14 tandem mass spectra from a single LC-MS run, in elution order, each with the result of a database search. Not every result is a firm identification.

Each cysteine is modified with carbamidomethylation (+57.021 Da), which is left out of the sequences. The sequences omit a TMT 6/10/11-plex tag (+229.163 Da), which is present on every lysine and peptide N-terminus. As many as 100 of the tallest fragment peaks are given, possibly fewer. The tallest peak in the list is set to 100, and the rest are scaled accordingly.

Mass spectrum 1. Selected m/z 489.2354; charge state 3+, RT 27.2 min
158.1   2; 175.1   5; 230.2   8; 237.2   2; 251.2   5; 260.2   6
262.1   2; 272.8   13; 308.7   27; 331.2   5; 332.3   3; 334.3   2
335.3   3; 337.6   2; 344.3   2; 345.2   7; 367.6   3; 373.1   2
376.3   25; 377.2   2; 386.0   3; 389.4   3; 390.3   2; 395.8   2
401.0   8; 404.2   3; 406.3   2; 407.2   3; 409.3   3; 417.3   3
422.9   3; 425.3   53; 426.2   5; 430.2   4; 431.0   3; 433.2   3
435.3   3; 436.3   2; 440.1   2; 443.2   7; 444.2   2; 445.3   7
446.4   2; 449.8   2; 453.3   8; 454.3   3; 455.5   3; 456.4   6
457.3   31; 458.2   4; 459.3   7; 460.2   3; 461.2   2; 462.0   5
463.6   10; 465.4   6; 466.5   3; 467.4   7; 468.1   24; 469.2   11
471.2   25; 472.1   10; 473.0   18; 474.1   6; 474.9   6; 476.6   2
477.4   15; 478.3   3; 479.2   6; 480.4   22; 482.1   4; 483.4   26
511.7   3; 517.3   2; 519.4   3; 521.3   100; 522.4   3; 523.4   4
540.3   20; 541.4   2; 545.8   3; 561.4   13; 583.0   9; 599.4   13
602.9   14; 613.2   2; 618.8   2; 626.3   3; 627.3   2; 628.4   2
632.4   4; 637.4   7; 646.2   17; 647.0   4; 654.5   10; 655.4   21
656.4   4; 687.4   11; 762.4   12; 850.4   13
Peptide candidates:
* DRDYFDYSR (prob. 0.99)
Fragment matches:
y1: 175.1
y3: 425.3
y4: 540.3
y5: 687.4
y6: 850.4
y8(2+): 561.4
b1: 345.2
b3(2+): 308.7
b5(2+): 463.6
b6(2+): 521.3
b7(2+): 602.9
b8(2+): 646.2
b3-17: 599.4
y3 isotope: 426.2
y4 isotope: 541.4

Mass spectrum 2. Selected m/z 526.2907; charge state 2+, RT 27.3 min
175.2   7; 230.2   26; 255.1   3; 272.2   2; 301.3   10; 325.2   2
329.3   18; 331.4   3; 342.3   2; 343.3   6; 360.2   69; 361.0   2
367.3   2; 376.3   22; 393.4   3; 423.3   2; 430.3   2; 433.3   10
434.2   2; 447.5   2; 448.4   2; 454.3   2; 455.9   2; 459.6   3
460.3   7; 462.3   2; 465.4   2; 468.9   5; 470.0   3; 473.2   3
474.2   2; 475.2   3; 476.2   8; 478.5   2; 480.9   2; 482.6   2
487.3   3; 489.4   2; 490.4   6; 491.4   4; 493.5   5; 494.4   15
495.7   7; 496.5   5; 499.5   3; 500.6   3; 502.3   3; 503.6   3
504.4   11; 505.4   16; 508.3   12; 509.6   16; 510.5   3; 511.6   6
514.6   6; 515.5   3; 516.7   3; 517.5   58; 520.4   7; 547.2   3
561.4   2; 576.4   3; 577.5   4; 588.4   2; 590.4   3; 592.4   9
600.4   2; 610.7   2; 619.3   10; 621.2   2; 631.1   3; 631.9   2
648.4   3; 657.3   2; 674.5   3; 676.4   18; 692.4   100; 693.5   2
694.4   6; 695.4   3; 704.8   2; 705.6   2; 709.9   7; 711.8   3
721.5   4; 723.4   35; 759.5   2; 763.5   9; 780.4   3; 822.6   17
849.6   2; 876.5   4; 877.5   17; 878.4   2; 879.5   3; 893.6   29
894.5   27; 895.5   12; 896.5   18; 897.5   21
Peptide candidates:
* VFTDANR (prob. 0.99)
Fragment matches:
y1: 175.2
y3: 360.2
y4: 475.2
y5: 576.4
y6: 723.4
b1: 329.3
b2: 476.2
b3: 577.5
b4: 692.4
b5: 763.5
b6: 877.5
y2-17: 272.2
b4-18: 674.5
a1: 301.3
p-18(2+): 517.5
b4 isotope: 693.5
b6 isotope: 878.4

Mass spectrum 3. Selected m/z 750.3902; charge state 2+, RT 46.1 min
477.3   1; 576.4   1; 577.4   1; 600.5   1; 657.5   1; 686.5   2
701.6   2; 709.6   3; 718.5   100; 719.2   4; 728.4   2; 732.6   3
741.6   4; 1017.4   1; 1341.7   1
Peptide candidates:
* QQLEM(+15.99)YSISR (prob. 0.60)
Fragment matches:
b4: 728.4
p-18(2+): 741.6

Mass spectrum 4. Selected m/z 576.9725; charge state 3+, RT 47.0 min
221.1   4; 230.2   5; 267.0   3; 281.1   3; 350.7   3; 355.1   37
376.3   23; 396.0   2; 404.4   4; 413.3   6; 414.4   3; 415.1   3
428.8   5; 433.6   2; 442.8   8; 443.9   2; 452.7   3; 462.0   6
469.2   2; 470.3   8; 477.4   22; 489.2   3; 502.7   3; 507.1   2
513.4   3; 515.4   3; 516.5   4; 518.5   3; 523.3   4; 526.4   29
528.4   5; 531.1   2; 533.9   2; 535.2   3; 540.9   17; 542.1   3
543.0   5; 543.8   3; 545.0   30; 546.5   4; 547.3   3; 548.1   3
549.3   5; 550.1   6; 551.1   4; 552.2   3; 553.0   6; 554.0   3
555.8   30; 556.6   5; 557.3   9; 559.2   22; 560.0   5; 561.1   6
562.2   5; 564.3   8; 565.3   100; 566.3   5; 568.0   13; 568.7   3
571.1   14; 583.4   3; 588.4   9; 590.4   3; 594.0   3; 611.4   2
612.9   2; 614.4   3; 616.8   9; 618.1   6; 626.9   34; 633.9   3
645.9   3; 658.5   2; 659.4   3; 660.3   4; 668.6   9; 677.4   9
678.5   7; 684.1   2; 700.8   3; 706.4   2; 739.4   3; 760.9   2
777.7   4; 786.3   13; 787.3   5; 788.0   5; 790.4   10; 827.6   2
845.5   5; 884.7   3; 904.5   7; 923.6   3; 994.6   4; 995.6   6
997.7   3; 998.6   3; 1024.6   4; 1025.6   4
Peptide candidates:
* SLCSLNM(+15.99)NSTK (prob. 0.99)
Fragment matches:
y1: 376.3
y2: 477.4
y3: 564.3
y6(2+): 470.3
b3: 590.4
b4: 677.4
b5: 790.4
b6: 904.5
b7(2+): 526.4
b9(2+): 626.9
b4-18: 659.4
b10-18(2+): 668.6
p-18(3+): 571.1

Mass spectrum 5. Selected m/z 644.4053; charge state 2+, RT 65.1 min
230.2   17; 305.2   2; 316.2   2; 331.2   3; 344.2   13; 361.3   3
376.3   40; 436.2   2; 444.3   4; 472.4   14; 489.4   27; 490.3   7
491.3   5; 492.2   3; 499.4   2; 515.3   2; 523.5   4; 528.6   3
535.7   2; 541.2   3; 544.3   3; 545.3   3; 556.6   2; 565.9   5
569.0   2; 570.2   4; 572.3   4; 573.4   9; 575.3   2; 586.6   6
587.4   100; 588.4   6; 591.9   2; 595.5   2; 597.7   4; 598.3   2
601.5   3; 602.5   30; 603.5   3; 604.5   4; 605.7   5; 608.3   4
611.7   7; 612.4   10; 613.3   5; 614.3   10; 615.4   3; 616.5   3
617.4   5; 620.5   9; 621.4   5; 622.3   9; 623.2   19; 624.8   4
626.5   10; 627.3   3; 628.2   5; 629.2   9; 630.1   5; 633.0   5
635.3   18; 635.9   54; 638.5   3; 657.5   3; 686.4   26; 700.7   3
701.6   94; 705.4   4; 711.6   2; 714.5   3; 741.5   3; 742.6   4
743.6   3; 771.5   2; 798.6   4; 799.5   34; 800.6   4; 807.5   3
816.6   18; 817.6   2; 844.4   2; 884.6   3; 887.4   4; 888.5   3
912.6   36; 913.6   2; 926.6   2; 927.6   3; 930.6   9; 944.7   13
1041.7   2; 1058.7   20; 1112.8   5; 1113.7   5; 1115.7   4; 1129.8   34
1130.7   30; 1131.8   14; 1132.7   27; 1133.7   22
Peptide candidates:
* NQDVLLK (prob. 0.99)
Fragment matches:
y1: 376.3
y2: 489.4
y3: 602.5
y4: 701.6
y5: 816.6
y6: 944.7
b1: 344.2
b2: 472.4
b3: 587.4
b4: 686.4
b5: 799.5
b6: 912.6
y5-18: 798.6
y6-18: 926.6
y6-17: 927.6
a1: 316.2
a2: 444.3
p-18(2+): 635.3
y2 isotope: 490.3
b3 isotope: 588.4
y3 isotope: 603.5
b5 isotope: 800.6
y5 isotope: 817.6
b6 isotope: 913.6

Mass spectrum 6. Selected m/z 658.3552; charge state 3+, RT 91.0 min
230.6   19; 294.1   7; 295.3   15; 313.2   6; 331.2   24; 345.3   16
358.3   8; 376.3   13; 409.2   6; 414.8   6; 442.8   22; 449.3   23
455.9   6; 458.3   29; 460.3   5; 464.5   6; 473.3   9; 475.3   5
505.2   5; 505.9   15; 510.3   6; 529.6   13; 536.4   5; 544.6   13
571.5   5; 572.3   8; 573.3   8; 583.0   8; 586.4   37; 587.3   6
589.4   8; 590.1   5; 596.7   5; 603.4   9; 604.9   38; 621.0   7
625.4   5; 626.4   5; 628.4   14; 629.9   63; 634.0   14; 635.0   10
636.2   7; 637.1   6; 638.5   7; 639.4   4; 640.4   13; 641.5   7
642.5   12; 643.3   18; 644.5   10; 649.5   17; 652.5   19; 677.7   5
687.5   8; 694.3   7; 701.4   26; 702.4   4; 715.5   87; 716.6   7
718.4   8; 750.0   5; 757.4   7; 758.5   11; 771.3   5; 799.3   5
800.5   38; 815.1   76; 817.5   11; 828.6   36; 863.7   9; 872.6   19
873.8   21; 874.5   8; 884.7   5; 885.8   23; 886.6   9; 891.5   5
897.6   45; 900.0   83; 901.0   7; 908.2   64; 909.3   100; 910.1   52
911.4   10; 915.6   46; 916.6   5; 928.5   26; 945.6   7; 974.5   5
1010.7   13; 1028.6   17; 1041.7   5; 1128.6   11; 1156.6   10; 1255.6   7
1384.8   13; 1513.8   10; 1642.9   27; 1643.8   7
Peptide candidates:
* DLQELSIQVEEERR (prob. 0.99)
Fragment matches:
y2: 331.2
y3: 460.3
y4: 589.4
y4(2+): 295.3
y5: 718.4
y6: 817.5
y6(2+): 409.2
y7: 945.6
y7(2+): 473.3
y9(2+): 573.3
y10(2+): 629.9
y12(2+): 758.5
y13(2+): 815.1
b1: 345.3
b2: 458.3
b3: 586.4
b4: 715.5
b5: 828.6
b6: 915.6
b7: 1028.6
b8: 1156.6
b9: 1255.6
b9(2+): 628.4
b10: 1384.8
b11: 1513.8
b11(2+): 757.4
b12: 1642.9
b13(2+): 900.0
y2-18: 313.2
y4-17: 572.3
y5-17: 701.4
y7-17: 928.5
y9-17: 1128.6
y10-18(2+): 621.0
b6-18: 897.6
b7-18: 1010.7
a4: 687.5
b7-18(2+) or y12(3+): 505.9
y6-17 or a5: 800.5
p-18(3+): 652.5
b3 isotope: 587.3
y5-17 isotope: 702.4
b4 isotope: 716.6
b6 isotope: 916.6
b12 isotope: 1643.8

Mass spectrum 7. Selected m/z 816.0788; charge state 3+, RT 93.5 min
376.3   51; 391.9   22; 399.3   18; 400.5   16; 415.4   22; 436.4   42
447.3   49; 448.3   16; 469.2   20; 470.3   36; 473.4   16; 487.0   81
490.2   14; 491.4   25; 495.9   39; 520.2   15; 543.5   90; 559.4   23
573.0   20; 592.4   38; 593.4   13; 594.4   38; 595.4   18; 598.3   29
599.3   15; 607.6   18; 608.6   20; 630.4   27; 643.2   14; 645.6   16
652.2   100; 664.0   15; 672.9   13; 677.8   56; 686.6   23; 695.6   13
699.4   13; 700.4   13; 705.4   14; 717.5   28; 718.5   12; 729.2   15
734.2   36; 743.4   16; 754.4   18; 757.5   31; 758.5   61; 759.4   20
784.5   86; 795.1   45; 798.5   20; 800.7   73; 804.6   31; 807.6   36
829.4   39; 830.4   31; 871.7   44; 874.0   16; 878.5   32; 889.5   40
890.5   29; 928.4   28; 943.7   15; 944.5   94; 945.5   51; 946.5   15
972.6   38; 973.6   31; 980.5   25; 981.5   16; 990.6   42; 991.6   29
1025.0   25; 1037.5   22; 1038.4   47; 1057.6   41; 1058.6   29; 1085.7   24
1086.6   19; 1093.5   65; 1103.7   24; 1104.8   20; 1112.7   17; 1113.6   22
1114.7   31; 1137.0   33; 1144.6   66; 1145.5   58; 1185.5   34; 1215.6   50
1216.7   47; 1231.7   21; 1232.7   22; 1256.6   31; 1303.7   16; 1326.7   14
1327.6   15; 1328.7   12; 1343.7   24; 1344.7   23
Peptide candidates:
* SLEASTATLQASLDACQAHSR (prob. 0.99)
Fragment matches:
y3: 399.3
y4: 470.3
y5: 598.3
y6: 758.5
y7: 829.4
y7(2+): 415.4
y8: 944.5
y9: 1057.6
y10: 1144.6
y10(2+): 573.0
y11: 1215.6
y11(2+): 608.6
y12: 1343.7
b3: 559.4
b4: 630.4
b5: 717.5
b7: 889.5
b8: 990.6
b9: 1103.7
b10: 1231.7
b11(2+): 652.2
b12(2+): 695.6
b19(2+): 1093.5
b20(2+): 1137.0
y12-17: 1326.7
b5-18: 699.4
b8-18: 972.6
b9-18: 1085.7
b12-18(2+): 686.6
y5 isotope: 599.3
b5 isotope: 718.5
y6 isotope: 759.4
b7 isotope: 890.5
y8 isotope: 945.5
b8 isotope: 991.6
y9 isotope: 1058.6
b9-18 isotope: 1086.6
b9 isotope: 1104.8
y10 isotope: 1145.5
y11 isotope: 1216.7
y12 isotope: 1344.7

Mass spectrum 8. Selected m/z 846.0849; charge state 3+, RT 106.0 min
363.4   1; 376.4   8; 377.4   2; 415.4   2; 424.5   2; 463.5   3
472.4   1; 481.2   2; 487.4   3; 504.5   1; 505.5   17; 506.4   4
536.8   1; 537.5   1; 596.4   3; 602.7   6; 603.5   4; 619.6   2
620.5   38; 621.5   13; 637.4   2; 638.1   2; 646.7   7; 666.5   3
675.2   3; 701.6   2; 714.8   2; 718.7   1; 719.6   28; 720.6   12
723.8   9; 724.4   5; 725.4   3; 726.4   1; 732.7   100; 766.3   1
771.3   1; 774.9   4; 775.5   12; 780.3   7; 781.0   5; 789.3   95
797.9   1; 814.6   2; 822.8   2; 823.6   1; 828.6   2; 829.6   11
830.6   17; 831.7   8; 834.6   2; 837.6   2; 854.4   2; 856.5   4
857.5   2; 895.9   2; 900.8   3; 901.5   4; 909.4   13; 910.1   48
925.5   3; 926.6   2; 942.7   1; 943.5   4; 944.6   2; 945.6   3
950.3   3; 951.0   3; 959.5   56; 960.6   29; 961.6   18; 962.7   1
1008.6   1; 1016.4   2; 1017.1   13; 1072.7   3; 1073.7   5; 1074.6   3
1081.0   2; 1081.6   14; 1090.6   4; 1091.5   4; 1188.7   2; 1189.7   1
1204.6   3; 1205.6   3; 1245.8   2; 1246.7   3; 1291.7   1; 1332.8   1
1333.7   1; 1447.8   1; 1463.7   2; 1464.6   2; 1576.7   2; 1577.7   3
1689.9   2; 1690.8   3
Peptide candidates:
* NHDEMSFNSGDIIQVDEK (prob. 0.99)
Fragment matches:
y1: 376.4
y2: 505.5
y3: 620.5
y4: 719.6
y7: 1073.7
y9: 1245.8
b3: 596.4
b5: 856.5
b6: 943.5
b7: 1090.6
b8: 1204.6
b9: 1291.7
b11(2+): 732.7
b12: 1576.7
b12(2+): 789.3
b13: 1689.9
b14(2+): 909.4
y2-18: 487.4
y5-18: 829.6
y5-17: 830.6
b6-18: 925.5
y1 isotope: 377.4
y2 isotope: 506.4
y3 isotope: 621.5
y4 isotope: 720.6
y5-17 isotope: 831.7
b5 isotope: 857.5
b6-18 isotope: 926.6
b6 isotope: 944.6
y7 isotope: 1074.6
b7 isotope: 1091.5
b8 isotope: 1205.6

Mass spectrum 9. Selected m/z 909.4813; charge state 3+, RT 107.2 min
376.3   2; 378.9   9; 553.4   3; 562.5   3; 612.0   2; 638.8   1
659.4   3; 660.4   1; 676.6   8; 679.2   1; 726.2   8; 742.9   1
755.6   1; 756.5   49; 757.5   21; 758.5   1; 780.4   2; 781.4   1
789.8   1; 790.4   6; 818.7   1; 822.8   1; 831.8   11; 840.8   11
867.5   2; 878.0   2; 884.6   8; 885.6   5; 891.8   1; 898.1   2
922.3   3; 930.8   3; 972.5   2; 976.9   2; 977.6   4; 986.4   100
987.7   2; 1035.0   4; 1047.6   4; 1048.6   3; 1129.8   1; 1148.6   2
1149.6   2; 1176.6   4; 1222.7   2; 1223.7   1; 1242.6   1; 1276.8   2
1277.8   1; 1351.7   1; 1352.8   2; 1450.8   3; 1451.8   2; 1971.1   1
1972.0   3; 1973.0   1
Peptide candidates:
* HENAVQGSAVEVQTYQPPWK (prob. 0.99)
Fragment matches:
y1: 376.3
y2: 562.5
y3: 659.4
y4: 756.5
y4(2+): 378.9
y5: 884.6
y6: 1047.6
y7: 1148.6
b10: 1222.7
b10(2+): 612.0
b11: 1351.7
b11(2+): 676.6
b12: 1450.8
b12(2+): 726.2
b14(2+): 840.8
b15(2+): 922.3
b16: 1971.1
b16(2+): 986.4
b14-18(2+) or b14-17(2+): 831.8
y3 isotope: 660.4
y4 isotope: 757.5
y5 isotope: 885.6
y6 isotope: 1048.6
b10 isotope: 1223.7
b12 isotope: 1451.8

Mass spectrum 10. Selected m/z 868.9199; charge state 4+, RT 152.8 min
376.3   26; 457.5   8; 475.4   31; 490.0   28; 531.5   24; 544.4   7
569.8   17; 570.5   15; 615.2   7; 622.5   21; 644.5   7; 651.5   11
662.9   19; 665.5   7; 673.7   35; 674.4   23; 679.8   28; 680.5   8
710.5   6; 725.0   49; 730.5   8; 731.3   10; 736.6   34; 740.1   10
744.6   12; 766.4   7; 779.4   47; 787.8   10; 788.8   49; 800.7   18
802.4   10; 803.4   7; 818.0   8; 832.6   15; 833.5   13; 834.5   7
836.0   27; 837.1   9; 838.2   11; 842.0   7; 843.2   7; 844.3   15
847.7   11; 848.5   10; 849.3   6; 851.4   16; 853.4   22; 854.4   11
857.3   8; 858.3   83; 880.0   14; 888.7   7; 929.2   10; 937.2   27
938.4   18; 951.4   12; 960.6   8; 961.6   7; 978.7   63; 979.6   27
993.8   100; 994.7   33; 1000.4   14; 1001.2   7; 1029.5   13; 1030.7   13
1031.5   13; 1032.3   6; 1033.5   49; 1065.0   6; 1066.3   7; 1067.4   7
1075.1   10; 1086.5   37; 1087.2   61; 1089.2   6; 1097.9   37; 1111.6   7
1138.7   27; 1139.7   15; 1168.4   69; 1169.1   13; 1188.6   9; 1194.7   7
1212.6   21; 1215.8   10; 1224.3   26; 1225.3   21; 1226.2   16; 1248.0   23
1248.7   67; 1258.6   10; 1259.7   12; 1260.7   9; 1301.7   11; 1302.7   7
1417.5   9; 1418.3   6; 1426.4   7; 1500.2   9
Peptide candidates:
* SHGSTSQM(+15.99)PEALQASDLWYCPDGSFVK (prob. 0.99)
Fragment matches:
y1: 376.3
y2: 475.4
y3: 622.5
y5: 766.4
y7: 978.7
y7(2+): 490.0
y8: 1138.7
y9: 1301.7
y9(2+): 651.5
y10(2+): 744.6
b8(2+): 531.5
b10(2+): 644.5
b11(2+): 679.8
b12(2+): 736.6
b13(2+): 800.7
b14(2+): 836.0
b16(2+): 937.2
b17(2+): 993.8
b18(2+): 1086.5
b19(2+): 1168.4
b20(2+): 1248.0
b24(2+): 1426.4
y7-18: 960.6
y7 isotope: 979.6
y8 isotope: 1139.7
y9 isotope: 1302.7

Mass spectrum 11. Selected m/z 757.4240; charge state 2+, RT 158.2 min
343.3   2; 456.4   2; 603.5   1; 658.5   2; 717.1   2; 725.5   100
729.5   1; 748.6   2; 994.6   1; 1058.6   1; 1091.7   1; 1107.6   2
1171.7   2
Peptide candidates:
* LLFNM(+15.99)AGVTFR (prob. 0.90)
Fragment matches:
y10: 1171.7
b1: 343.3
b2: 456.4
b3: 603.5
b8: 1091.7

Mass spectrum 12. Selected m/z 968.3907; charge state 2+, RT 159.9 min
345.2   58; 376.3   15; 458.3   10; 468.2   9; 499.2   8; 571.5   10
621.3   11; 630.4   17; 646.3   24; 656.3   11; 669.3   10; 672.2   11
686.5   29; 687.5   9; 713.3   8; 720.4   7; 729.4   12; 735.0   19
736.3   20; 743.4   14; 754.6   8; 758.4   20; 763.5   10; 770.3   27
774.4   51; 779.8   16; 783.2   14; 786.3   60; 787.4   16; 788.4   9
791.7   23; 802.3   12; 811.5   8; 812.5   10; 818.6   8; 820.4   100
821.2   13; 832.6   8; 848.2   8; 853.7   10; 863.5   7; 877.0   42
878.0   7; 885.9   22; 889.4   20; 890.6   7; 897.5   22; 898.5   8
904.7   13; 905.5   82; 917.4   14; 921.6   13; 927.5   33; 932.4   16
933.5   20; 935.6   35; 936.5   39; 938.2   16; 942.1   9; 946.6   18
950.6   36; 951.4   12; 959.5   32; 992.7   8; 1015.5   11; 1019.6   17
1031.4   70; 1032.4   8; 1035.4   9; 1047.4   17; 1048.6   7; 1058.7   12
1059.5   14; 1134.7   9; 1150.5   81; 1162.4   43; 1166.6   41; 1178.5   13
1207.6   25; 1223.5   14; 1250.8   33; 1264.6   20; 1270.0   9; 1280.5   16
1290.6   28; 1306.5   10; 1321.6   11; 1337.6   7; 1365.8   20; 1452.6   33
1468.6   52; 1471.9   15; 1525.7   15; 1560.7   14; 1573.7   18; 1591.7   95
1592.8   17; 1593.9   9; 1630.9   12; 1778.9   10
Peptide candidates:
* DPGMGAM(+15.99)GGM(+15.99)GGGMGGGMF (prob. 0.35)
* DPGM(+15.99)GAMGGM(+15.99)GGGMGGGMF (prob. 0.30)
* DPGMGAM(+15.99)GGMGGGM(+15.99)GGGMF (prob. 0.15)
* DPGM(+15.99)GAMGGMGGGM(+15.99)GGGMF (prob. 0.10)
Fragment matches for the leading candidate:
y5: 468.2
y7: 656.3
y8: 713.3
y9: 770.3
y10: 917.4
y12: 1031.4
y13: 1178.5
y15: 1306.5
y18: 1591.7
b1: 345.2
b3: 499.2
b4: 630.4
b6: 758.4
b7: 905.5
b9: 1019.6
b10: 1166.6
b11: 1223.5
b12: 1280.5
b13: 1337.6
b14: 1468.6
b15: 1525.7
p-18(2+): 959.5
y12 isotope: 1032.4
y18 isotope: 1592.8

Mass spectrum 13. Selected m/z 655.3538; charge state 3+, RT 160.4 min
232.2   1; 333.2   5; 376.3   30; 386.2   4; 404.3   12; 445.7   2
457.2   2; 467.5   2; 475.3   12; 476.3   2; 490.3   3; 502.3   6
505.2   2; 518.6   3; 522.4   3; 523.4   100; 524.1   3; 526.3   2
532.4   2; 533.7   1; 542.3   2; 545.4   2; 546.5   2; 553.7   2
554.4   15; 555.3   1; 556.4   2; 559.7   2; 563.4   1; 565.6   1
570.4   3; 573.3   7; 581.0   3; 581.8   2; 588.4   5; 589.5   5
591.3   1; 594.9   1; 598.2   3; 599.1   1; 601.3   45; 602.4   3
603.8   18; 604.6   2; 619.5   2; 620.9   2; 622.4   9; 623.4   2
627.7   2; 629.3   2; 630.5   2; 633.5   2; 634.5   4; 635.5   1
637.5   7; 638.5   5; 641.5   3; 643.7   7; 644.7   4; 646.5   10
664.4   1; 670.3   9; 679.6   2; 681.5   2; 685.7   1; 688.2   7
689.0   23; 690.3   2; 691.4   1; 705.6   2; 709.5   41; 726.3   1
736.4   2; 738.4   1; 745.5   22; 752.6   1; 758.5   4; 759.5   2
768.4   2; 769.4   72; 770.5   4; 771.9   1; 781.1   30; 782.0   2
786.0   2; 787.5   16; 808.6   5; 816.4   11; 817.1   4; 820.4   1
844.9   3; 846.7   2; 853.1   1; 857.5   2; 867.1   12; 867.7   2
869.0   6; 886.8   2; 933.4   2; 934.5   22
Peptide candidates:
* M(+15.99)GFPTEQAVVALAATGR (prob. 0.90)
Fragment matches:
y3: 333.2
y4: 404.3
y5: 475.3
y6: 588.4
y8: 758.5
b8(2+): 554.4
b9(2+): 603.8
b11(2+): 689.0
b12(2+): 745.5
b13(2+): 781.1
b14(2+): 816.4
b15(2+): 867.1
y4-18: 386.2
y5-18: 457.2
y5 isotope: 476.3
y8 isotope: 759.5

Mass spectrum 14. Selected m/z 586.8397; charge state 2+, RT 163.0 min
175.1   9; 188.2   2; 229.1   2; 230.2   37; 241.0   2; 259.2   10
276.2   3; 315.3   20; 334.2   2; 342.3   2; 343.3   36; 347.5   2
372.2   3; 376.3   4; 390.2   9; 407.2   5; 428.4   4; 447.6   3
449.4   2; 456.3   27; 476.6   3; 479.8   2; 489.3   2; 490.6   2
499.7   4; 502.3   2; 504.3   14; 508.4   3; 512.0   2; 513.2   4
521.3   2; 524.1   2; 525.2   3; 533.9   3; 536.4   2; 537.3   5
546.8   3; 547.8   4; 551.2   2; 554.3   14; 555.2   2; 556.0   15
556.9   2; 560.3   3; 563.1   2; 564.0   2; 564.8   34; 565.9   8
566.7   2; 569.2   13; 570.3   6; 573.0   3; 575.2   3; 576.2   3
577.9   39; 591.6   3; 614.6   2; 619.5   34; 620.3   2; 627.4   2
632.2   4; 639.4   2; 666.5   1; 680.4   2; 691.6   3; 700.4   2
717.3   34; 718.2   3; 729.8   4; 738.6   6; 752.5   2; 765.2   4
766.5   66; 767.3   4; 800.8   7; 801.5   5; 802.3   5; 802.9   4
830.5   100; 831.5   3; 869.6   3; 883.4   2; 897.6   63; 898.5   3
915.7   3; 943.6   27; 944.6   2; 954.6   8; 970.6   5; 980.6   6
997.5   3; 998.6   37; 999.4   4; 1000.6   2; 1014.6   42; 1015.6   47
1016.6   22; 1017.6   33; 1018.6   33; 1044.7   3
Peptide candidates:
* ILYFMTR (prob. 0.99)
Fragment matches:
y1: 175.1
y2: 276.2
y3: 407.2
y4: 554.3
y5: 717.3
y6: 830.5
b1: 343.3
b2: 456.3
b3: 619.5
b4: 766.5
b5: 897.6
b6: 998.6
y2-17: 259.2
y3-17: 390.2
y4-17: 537.3
y5-17: 700.4
b6-18: 980.6
a1: 315.3
a2: 428.4
a6: 970.6
p-18(2+): 577.9
y4 isotope: 555.2
b3 isotope: 620.3
y5 isotope: 718.2
y6 isotope: 831.5
b5 isotope: 898.5

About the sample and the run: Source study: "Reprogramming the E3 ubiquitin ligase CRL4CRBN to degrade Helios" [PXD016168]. The sample was sourced from Homo sapiens. Sample details: run type: fraction series; strain: Jurkat; material: cells; health: T-cell acute lymphoblastic leukemia cell line; time: 4 hours; tmt channels: vehicle (DMSO) x3, ALV1 1 µM, ALV2 1 µM; fraction: 22. The protease used was trypsin. Measured on Orbitrap Fusion Lumos (CID). Low-resolution MS/MS; allow 0.5 m/z on fragment masses.